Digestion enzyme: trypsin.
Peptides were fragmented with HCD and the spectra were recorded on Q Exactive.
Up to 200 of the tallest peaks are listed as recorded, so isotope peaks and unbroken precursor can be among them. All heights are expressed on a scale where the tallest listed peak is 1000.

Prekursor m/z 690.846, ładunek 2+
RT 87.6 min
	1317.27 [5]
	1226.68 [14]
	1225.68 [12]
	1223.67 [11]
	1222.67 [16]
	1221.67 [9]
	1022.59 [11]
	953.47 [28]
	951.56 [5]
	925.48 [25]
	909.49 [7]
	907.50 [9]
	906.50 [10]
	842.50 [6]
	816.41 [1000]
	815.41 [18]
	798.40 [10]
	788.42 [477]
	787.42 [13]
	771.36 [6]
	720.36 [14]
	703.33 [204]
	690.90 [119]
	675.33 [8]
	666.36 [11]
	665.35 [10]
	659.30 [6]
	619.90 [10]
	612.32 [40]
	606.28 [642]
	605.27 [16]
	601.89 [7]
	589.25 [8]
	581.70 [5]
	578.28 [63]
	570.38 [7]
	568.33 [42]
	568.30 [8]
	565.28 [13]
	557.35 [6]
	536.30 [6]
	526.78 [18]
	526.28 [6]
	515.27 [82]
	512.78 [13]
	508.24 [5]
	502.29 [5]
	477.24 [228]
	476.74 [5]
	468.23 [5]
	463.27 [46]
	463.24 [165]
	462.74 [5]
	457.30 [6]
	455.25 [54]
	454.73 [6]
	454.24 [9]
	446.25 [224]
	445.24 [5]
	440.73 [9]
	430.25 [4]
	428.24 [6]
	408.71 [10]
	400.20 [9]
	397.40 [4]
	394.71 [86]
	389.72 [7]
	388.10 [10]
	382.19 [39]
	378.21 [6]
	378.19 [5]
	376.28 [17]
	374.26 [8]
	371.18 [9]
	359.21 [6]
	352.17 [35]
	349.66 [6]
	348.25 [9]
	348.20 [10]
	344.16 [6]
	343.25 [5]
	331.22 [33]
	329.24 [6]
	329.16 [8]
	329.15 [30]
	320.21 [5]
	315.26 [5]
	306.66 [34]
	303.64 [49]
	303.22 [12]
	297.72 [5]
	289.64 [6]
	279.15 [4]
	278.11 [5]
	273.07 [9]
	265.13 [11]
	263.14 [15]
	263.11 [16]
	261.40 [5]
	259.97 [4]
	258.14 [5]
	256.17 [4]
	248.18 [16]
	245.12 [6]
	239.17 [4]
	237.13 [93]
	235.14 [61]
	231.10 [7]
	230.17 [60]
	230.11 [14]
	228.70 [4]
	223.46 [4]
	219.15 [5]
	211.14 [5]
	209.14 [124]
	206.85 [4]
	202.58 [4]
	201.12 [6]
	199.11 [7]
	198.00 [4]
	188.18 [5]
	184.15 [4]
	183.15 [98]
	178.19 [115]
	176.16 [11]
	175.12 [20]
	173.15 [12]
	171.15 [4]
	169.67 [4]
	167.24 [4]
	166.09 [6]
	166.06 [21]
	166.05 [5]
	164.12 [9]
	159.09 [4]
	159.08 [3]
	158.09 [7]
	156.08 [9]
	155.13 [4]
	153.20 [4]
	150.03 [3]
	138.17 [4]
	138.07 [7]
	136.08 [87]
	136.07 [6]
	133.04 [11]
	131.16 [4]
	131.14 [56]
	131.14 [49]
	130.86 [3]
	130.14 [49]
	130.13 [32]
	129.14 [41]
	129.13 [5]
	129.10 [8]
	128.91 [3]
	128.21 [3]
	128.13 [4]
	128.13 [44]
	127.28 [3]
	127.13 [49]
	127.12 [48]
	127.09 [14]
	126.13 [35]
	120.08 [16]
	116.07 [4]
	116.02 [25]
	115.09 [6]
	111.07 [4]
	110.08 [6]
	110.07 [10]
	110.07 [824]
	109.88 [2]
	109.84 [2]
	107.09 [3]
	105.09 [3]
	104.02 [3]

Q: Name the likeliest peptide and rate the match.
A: (tmt)-TDC(cam)PIHVYF, 0.99

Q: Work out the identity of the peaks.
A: b5 816.41 | imm(H) 110.07 | b3 606.28 | a5 788.42 | b6 2+ 477.24 | b2 446.25 | b4 703.33 | internal HV-CO 209.14 | internal PI-CO 183.15 | internal HV 237.13 | imm(Y) 136.08 | a3 578.28 | internal VY-CO 235.14 | intact tag 230.17 | reporter 131.14 | reporter 130.14 | reporter 131.14 | reporter 127.13 | reporter 127.12 | reporter 128.13 | reporter 129.14 | reporter 126.13 | b1 331.22 | reporter 130.13 | y2 329.15 | b6 953.47 | a6 925.48 | b7 2+ 526.78 | imm(F) 120.08 | internal VY 263.14 | y4 565.28 | a1 303.22 | imm(C(cam)) 133.04 | internal PIH 348.20 | b5-H2O 798.40 | internal C(cam)PI 371.18 | internal HVY 400.20 | a4 675.33 | y1 166.09 | b2-H2O 428.24 | internal PI 211.14 | internal C(cam)PIH 508.24 | reporter 129.13 | reporter 128.13 | internal PI-CO isotope 184.15 | imm(H) isotope 111.07

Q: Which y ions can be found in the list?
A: y1, y2 and y4.

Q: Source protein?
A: Collagen alpha-2(VI) chain (COL6A2, P12110), residues 41 to 49.

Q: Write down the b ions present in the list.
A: b1, b2, b3, b4, b5, b6 and b7.